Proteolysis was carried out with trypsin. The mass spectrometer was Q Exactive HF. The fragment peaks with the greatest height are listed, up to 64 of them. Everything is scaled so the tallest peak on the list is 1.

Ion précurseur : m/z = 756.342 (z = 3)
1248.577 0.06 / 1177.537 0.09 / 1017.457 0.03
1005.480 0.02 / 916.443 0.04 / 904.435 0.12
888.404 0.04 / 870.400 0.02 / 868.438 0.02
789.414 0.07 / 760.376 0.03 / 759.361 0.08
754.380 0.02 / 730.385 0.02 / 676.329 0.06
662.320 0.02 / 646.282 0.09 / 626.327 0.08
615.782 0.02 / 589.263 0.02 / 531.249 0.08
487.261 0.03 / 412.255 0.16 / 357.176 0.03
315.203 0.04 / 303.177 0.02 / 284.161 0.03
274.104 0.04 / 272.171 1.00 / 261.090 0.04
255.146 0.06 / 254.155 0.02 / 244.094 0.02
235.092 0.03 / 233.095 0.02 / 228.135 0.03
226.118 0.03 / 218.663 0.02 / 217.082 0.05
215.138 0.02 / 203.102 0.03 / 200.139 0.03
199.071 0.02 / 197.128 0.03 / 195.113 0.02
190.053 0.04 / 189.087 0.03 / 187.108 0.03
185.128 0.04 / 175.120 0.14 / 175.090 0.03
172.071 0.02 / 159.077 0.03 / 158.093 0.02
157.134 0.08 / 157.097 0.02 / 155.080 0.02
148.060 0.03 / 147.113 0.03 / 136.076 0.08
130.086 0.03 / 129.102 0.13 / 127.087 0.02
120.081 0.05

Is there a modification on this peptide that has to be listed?
No, nothing to report.

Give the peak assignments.
y1+ 175.120 | y2+ 272.171 | y5+ 531.249 | y6+ 646.282 | y7+ 759.361 | y8+ 888.404 | b2+ 203.102 | b6+ 676.329 | b7+ 789.414 | b8+ 904.435 | b9+ 1005.480 | b11+ 1177.537 | b11++ 589.263 | b12+ 1248.577 | y1-NH3+ 158.093 | y2-NH3+ 255.146 | y8-H2O+ 870.400 | b12-H2O++ 615.782 | int. TG 159.077 | int. SE-CO 189.087 | int. SE-H2O 199.071 | int. SE 217.082 | int. ME-CO 233.095 | int. GDA 244.094 | int. ME 261.090 | int. DTG 274.104

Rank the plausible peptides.
#1 TTTRSEIDTGDAMEIDGSDPR (confidence 0.99)

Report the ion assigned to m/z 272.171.
m/z 272.171: y2+, the last 2 residues (PR), charge 1+.